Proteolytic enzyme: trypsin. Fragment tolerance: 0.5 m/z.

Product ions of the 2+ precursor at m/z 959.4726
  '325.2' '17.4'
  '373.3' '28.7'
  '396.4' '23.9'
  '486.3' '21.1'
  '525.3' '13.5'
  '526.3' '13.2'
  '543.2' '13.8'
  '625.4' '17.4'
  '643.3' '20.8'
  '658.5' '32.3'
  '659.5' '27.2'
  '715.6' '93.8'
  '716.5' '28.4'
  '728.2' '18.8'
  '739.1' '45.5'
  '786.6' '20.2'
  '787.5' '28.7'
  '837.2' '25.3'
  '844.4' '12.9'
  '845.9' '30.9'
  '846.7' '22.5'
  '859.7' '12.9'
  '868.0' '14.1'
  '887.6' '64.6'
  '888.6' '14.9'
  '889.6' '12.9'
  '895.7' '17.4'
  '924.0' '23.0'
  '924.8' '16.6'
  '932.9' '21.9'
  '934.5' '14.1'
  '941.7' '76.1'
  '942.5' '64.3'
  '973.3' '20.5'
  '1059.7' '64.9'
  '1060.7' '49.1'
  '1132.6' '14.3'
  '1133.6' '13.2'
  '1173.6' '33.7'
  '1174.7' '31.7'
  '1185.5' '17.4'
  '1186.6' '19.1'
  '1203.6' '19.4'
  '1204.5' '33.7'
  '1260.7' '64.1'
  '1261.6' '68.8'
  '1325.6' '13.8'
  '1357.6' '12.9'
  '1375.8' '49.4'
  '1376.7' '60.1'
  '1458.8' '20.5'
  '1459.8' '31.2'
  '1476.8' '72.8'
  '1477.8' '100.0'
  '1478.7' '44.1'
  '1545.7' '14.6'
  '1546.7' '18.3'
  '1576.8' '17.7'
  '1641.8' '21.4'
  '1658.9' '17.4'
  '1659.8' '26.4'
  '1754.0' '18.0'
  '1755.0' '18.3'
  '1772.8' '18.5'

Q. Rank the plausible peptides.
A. EVNVTDSNGDTAGGDLIIK
Conf.: very high, 99%

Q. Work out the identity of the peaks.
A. b3-H2O (325.2); y3 (373.3); y4 (486.3); b5-H2O (525.3); y6 (658.5); y7 (715.6); y7 M+1 (716.5); y15^2 (739.1); y8 (786.6); y9 (887.6); y9 M+1 (888.6); y11 (1059.7); y11 M+1 (1060.7); b11 (1132.6); y12 (1173.6); b12-H2O (1185.5); b12-NH3 (1186.6); b12 (1203.6); y13 (1260.7); y14 (1375.8); y15-H2O (1458.8); y15-NH3 (1459.8); y15 (1476.8); b16 (1545.7); b17-NH3 (1641.8); b17 (1658.9); b18-H2O (1754.0); b18-H2O M+1 (1755.0)

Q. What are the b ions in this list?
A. b11, b12, b16 and b17.

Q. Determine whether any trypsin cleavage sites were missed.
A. No, none.

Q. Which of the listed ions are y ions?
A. y3, y4, y6, y7, y8, y9, y11, y12, y13, y14 and y15.